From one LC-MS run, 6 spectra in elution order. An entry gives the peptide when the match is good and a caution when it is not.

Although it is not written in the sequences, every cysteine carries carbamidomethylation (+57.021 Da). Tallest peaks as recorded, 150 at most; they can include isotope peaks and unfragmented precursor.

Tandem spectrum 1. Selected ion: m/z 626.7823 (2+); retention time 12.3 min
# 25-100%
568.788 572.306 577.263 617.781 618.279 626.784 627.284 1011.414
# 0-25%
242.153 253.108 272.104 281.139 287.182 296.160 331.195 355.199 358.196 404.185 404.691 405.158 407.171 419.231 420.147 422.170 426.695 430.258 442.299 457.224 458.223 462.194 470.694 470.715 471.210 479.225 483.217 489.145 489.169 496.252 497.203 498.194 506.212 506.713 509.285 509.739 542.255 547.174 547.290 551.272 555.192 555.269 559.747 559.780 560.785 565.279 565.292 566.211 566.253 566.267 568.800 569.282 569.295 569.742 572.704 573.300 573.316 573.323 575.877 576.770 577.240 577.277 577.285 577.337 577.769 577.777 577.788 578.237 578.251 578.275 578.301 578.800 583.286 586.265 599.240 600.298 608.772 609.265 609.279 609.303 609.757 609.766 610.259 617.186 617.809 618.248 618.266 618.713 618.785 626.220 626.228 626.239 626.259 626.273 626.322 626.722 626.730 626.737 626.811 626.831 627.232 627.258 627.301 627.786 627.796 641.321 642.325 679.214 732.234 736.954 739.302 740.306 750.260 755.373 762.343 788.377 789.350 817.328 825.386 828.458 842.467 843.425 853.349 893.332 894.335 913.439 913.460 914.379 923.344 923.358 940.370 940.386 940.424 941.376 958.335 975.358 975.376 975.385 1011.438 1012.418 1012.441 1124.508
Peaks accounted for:
* 331.195 = y3
* 572.306 = y6
* 739.302 = y7
* 853.349 = y8
* 940.370 = y9
* 470.694 = y9++
* 1011.414 = y10
* 506.212 = y10++
* 1124.508 = y11
* 242.153 = b2
* 458.223 = y5-NH3
* 555.269 = y6-NH3
* 641.321 = y7-H3PO4
* 755.373 = y8-H3PO4
* 923.344 = y9-NH3
* 913.439 = y10-H3PO4
* 457.224 = y10-H3PO4++
* 497.203 = y10-H2O++
* 296.160 = b3-NH3
* 496.252 = b5-H2O
* 583.286 = b6-H3PO4
* 817.328 = b8-H2O
* 577.788 = prec-H3PO4++
* 617.781 = prec-H2O++
* 618.266 = prec-NH3++
* 626.784 = prec++
* 740.306 = y7 isotope
* 941.376 = y9 isotope
* 1012.418 = y10 isotope
Best candidate: QIASNS[+79.9663]PGSSPK
Confidence: almost certain, 99%
Modified residues: phosphorylation on S6; Calculated monoisotopic mass: 1251.5496 Da; Intensity explained: 33%; From protein: Protein TANC1 (TANC1, Q9C0D5); Species: Homo sapiens; Order not fixed by the main ion series: P7-S9, S10-K12

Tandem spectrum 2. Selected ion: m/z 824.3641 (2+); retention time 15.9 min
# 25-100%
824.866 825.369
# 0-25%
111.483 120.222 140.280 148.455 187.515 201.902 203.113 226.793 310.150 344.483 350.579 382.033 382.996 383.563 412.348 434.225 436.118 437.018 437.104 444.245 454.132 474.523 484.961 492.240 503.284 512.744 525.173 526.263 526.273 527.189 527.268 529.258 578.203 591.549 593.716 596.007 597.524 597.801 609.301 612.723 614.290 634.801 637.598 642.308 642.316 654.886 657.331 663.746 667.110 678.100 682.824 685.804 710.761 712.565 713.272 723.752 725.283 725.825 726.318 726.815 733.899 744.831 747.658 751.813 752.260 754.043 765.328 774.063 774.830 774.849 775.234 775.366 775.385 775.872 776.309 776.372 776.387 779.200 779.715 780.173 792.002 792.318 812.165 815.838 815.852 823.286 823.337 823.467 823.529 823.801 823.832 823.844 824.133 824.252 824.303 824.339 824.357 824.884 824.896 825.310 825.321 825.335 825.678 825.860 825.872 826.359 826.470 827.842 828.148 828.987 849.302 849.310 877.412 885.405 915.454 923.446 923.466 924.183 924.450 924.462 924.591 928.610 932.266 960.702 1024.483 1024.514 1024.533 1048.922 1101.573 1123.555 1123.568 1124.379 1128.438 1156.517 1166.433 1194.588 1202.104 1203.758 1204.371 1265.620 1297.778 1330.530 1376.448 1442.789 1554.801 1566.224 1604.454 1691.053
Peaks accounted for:
* 923.446 = y9
* 1024.483 = y10
* 512.744 = y10++
* 1123.555 = y11
* 1194.588 = y12
* 597.801 = y12++
* 1265.620 = y13
* 454.132 = b4
* 525.173 = b5
* 725.283 = b7
* 436.118 = b4-H2O
* 437.104 = b4-NH3
* 526.263 = b6-H3PO4
* 775.385 = prec-H3PO4++
* 815.852 = prec-NH3++
* 824.357 = prec++
* 527.268 = b6-H3PO4 isotope
* 924.450 = y9 isotope
Best candidate: S[+79.9663]QSAAVTPSSTTSSTR
Confidence: highly likely, 85%
Modified residues: phosphorylation on S1; Calculated monoisotopic mass: 1646.7149 Da; Intensity explained: 14%; From protein: Proteasomal ubiquitin receptor ADRM1 (ADRM1, Q16186); Species: Homo sapiens; Order not fixed by the main ion series: S1-S3, P8-R16

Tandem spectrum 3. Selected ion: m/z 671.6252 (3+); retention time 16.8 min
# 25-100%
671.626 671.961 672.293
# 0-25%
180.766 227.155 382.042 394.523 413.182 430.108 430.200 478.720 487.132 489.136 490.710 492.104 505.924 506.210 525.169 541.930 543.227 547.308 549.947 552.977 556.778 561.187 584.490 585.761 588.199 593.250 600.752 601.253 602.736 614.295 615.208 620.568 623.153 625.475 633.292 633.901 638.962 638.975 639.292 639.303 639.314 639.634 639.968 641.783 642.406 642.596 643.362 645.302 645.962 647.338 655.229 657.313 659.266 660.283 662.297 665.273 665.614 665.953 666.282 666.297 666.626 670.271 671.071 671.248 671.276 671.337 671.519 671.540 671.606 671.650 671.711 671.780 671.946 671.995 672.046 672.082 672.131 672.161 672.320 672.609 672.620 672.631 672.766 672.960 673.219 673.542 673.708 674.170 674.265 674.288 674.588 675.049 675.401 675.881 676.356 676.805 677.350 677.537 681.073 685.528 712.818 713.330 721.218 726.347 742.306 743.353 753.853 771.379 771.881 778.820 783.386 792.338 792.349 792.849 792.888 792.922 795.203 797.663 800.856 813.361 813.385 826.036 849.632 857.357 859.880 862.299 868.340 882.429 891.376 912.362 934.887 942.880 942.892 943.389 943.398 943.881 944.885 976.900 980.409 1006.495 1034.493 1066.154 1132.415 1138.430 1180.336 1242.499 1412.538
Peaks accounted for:
* 547.308 = y5
* 676.356 = y6
* 980.409 = y8
* 490.710 = y8++
* 600.752 = y10++
* 792.338 = y14++
* 942.880 = y17++
* 430.200 = b4
* 726.347 = b7
* 813.385 = b8
* 585.761 = b11++
* 882.429 = y8-H3PO4
* 743.353 = y14-H3PO4++
* 868.340 = b16-H2O++
* 638.962 = prec-H3PO4+++
* 665.614 = prec-H2O+++
* 671.626 = prec+++
* 601.253 = y10++ isotope
* 639.292 = prec-H3PO4+++ isotope
* 665.953 = prec-H2O+++ isotope
* 666.282 = prec-H2O+++ 2nd isotope
* 943.389 = y17++ isotope
Best candidate: KGDEPQASGYHS[+79.9663]EGETLK
Confidence: more likely than not, 65%
Close rivals: KGDEPQASGY[+79.9663]HSEGETLK [less likely, 25%]
Positional isomers that this scan does not fully resolve.
From protein: Ubiquitin carboxyl-terminal hydrolase 54 (USP54, Q70EL1); Species: Homo sapiens

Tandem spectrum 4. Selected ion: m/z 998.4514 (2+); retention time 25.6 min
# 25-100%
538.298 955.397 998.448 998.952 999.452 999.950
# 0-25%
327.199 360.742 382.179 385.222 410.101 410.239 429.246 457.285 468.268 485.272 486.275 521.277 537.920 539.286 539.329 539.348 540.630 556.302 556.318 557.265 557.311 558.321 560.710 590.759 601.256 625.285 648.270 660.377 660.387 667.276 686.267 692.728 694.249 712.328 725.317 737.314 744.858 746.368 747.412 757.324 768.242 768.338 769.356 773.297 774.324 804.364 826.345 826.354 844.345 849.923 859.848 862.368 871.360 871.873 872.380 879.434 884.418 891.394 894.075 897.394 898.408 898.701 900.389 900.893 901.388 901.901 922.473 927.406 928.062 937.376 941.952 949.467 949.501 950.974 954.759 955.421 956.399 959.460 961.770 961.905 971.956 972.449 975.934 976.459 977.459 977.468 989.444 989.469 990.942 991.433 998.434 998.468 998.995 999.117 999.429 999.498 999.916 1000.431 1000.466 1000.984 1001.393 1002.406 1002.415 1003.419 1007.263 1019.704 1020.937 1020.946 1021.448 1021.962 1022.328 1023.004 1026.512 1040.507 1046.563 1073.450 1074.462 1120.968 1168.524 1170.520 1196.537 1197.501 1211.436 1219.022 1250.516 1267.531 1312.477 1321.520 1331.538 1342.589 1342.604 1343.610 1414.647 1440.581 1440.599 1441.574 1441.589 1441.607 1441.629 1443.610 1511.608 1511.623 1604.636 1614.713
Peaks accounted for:
* 1440.581 = y13
* 1511.623 = y14
* 927.406 = y17++
* 485.272 = b5
* 556.302 = b6
* 1170.520 = b12
* 1342.604 = y13-H3PO4
* 538.298 = b6-H2O
* 989.444 = prec-H2O++
* 998.448 = prec++
* 557.311 = b6 isotope
* 998.952 = prec++ isotope
* 1343.610 = y13-H3PO4 isotope
* 1441.574 = y13 isotope
* 1441.589 = y13 isotope
Best candidate: AALQTAPESADDS[+79.9663]PSQLSK
Confidence: less likely, 30%
Close rivals: AALQTAPESADDSPS[+79.9663]QLSK [less likely, 15%]; AALQTAPESADDSPSQLS[+79.9663]K [less likely, 10%]
Positional isomers that this scan does not fully resolve.

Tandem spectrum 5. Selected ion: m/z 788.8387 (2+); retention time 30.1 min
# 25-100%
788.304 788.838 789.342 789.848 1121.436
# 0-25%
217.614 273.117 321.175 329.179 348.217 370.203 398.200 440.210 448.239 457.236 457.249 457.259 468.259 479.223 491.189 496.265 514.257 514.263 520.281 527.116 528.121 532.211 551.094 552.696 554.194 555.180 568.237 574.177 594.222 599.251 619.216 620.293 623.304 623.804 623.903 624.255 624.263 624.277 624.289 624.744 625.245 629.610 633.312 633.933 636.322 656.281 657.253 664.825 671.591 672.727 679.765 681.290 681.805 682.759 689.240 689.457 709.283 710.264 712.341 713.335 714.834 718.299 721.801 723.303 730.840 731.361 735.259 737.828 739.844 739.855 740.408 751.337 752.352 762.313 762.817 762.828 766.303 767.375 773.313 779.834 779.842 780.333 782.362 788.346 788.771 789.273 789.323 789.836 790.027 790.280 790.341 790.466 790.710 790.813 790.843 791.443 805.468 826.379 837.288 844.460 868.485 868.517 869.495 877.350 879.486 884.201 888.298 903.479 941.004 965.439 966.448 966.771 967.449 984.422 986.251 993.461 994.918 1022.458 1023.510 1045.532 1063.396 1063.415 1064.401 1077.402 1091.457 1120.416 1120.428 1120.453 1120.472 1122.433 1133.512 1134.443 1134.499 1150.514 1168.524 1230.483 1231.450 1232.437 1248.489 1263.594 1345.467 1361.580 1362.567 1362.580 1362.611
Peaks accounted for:
* 496.265 = y3
* 712.341 = y5
* 1063.415 = y8
* 532.211 = y8++
* 1120.428 = y9
* 1248.489 = y10
* 624.744 = y10++
* 1361.580 = y11
* 681.290 = y11++
* 329.179 = b3
* 457.236 = b4
* 514.263 = b5
* 479.223 = y3-NH3
* 965.439 = y8-H3PO4
* 1022.458 = y9-H3PO4
* 1150.514 = y10-H3PO4
* 1230.483 = y10-H2O
* 1231.450 = y10-NH3
* 1263.594 = y11-H3PO4
* 440.210 = b4-NH3
* 767.375 = b8-H3PO4
* 739.844 = prec-H3PO4++
* 779.834 = prec-H2O++
* 780.333 = prec-NH3++
* 788.838 = prec++
* 625.245 = y10++ isotope
* 789.342 = prec++ isotope
* 789.848 = prec++ 2nd isotope
* 966.448 = y8-H3PO4 isotope
Best candidate: SQLQGPS[+79.9663]SSEYWK
Confidence: about even, 45%
Close rivals: SQLQGPSS[+79.9663]SEYWK [less likely, 30%]; SQLQGPSSS[+79.9663]EYWK [less likely, 20%]
Positional isomers that this scan does not fully resolve.
From protein: Homeobox protein cut-like 1 (CUX1, P39880); Species: Homo sapiens

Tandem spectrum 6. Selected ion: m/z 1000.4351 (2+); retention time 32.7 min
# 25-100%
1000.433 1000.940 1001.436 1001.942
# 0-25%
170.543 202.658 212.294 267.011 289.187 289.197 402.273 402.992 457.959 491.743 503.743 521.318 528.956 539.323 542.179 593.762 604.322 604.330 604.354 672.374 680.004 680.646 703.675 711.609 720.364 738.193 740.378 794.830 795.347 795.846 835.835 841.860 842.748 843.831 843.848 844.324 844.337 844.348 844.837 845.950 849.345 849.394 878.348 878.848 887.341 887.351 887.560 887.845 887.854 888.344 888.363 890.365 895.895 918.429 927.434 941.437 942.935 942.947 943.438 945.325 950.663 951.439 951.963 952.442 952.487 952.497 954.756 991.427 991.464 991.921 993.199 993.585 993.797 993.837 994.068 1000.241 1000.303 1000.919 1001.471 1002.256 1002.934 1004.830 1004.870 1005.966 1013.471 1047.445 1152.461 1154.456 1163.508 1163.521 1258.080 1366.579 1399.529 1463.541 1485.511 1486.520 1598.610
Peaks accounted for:
* 289.187 = y3
* 402.273 = y4
* 604.330 = y6
* 1163.508 = y11
* 843.831 = y15++
* 887.351 = y16++
* 539.323 = b5
* 1152.461 = b10
* 1598.610 = b14
* 878.348 = y16-H2O++
* 951.439 = prec-H3PO4++
* 991.427 = prec-H2O++
* 1000.433 = prec++
* 844.337 = y15++ isotope
* 844.837 = y15++ 2nd isotope
* 878.848 = y16-H2O++ isotope
* 991.921 = prec-H2O++ isotope
* 1000.940 = prec++ isotope
* 1001.436 = prec++ 2nd isotope
* 1001.942 = prec++ 3rd isotope
Best candidate: LLSPQMS[+79.9663]GEEEDSDLAAK
Confidence: highly likely, 85%
Modified residues: phosphorylation on S7; Calculated monoisotopic mass: 1998.8493 Da; Intensity explained: 66%; From protein: Huntingtin (HTT, P42858); Species: Homo sapiens; Order not fixed by the main ion series: P4-Q5, M6-S7, G8-E10, E11-D12, S13-D14, A16-K18

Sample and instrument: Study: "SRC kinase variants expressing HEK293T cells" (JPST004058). Species: Homo sapiens. Sample details: strain: HEK293T; material: cell lysate; extract: TiO2 phosphopeptide enrichment. Proteolysis: trypsin.